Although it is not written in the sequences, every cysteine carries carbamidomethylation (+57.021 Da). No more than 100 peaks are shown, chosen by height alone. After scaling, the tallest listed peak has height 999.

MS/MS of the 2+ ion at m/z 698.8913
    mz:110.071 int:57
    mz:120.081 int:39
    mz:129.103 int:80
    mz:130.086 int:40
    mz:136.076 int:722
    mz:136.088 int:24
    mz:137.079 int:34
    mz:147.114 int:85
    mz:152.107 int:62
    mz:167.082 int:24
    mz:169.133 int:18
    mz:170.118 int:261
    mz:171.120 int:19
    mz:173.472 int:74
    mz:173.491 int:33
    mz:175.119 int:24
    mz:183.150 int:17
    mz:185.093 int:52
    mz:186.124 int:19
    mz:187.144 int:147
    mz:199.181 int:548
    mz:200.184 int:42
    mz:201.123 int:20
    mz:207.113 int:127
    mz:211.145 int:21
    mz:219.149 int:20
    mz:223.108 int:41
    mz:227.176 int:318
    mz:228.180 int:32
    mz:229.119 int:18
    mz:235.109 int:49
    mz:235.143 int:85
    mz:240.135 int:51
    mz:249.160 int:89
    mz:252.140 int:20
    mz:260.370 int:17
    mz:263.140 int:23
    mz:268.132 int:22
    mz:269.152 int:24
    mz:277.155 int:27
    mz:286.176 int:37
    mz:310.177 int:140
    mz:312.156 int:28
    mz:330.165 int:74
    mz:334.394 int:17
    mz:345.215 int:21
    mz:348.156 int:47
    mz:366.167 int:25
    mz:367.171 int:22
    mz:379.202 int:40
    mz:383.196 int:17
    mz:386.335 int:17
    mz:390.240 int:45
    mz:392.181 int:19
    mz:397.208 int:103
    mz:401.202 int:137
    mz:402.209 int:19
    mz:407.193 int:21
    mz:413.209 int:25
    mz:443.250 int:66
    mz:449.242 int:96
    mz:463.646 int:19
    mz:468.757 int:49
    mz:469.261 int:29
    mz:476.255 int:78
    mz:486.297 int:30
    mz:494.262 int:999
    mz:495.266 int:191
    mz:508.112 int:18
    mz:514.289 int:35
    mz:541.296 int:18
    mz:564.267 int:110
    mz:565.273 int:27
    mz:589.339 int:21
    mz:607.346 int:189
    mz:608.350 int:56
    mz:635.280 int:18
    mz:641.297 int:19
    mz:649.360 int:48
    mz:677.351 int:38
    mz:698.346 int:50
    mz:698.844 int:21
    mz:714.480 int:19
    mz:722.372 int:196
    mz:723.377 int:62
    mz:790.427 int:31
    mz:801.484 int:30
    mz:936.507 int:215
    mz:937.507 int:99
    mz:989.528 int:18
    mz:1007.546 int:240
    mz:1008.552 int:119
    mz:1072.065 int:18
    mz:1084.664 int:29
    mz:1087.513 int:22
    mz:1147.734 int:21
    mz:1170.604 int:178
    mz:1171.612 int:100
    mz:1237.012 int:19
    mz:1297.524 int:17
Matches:
* LLYAK[+86.0368]DIPSYK: 0.90
Monoisotopic mass: 1395.7650 Da
Error: +2.2 ppm
Bonds covered: 9 of 10
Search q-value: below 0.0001
Order not fixed by the main ion series: none
Annotated peaks:
- y4, 494.262
- Y immonium, 136.076
- a2, 199.181
- b2, 227.176
- y8, 1007.546
- y7, 936.507
- y6, 722.372
- y4 13C, 495.266
- y5, 607.346
- y9, 1170.604
- y2, 310.177
- internal AK[+86.0368]D, 401.202
- internal YA-CO, 207.113
- y8 13C, 1008.552
- internal YAK[+86.0368]D, 564.267
- y3, 397.208
- y9 13C, 1171.612
- y7 13C, 937.507
- internal YAK[+86.0368], 449.242
- internal LY-CO, 249.160
- y1, 147.114
- y1-H2O, 129.103
- y4-H2O, 476.255
- internal K[+86.0368]D, 330.165
- internal K[+86.0368]DI, 443.250
- y6 13C, 723.377
- y5 13C, 608.350
- internal PS, 185.093
- internal YA, 235.109
- y7^2, 468.757
- internal PSY, 348.156
- b3, 390.240
- a2 13C, 200.184
- y1-NH3, 130.086
- y3-H2O, 379.202
- internal AK[+86.0368], 286.176
- internal AK[+86.0368]DI, 514.289
- Y immonium 13C, 137.079
- b2 13C, 228.180
- b6, 790.427
- y7^2 13C, 469.261
- internal YAK[+86.0368]D 13C, 565.273
- internal LY, 277.155
- internal PS-H2O, 167.082
- internal IP, 211.145
- y5-H2O, 589.339
- internal DI-CO, 201.123
- internal AK[+86.0368]D 13C, 402.209
- y8-H2O, 989.528
- internal DI, 229.119
- internal IP-CO, 183.150

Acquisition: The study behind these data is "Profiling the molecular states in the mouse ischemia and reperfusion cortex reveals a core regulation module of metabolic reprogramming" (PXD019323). The sample derives from Mus musculus. Brain tissue lysed in 8 M urea, reduced, alkylated, trypsin digested; lactylpeptides enriched with pan anti-lactyllysine antibody beads; nanoLC (EASY-nLC 1000, 15 cm C18) on Q Exactive Plus, DDA top 12. Protein digestion was performed with trypsin. Instrument: Q Exactive Plus, HCD.